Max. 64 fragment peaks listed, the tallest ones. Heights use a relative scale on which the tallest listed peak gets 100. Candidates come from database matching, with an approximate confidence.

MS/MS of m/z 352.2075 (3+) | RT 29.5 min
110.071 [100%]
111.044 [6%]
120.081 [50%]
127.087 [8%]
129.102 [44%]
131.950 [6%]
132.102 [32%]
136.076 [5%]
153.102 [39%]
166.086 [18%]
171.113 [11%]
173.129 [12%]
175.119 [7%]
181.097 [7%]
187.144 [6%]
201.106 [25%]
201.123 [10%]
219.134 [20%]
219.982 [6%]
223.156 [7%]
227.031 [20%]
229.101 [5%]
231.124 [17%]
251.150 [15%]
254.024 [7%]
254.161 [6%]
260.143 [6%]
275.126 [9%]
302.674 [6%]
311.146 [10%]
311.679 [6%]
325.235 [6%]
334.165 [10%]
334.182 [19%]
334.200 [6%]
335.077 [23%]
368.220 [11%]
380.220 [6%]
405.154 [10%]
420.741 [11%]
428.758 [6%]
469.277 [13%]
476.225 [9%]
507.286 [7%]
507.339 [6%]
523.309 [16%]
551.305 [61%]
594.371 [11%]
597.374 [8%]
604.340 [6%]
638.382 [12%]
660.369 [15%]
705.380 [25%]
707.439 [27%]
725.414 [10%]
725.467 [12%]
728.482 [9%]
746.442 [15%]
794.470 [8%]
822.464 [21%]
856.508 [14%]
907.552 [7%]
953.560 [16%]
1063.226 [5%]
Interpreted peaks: imm H = 110.071, y1+ = 132.102, b6-H2O+ = 705.380, y2+ = 219.134, y8+ = 953.560, y7+ = 856.508, y4+ = 469.277, y6+ = 725.467, a2+ = 171.113, y2-H2O+ = 201.123, y5+ = 597.374, b2-H2O+ = 181.097, y7++ = 428.758, KKHL internal = 507.339
Proposed sequence: TPMKKHLSL
Match probability: 99%
Modifications: none; Formula: C47H83N13O12S; Cleavages seen: 7 of 8; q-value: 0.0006; Taxon: Homo sapiens; Neutral mass: 1053.601 Da

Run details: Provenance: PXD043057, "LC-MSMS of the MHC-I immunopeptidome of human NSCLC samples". Organism: Homo sapiens. Sample details: material: lung tumor tissue; clinical group: non-small cell lung carcinoma; extract: MHC class I immunoprecipitation (W6/32), eluted peptides. The samples were not digested with a protease. MS instrument: orbitrap.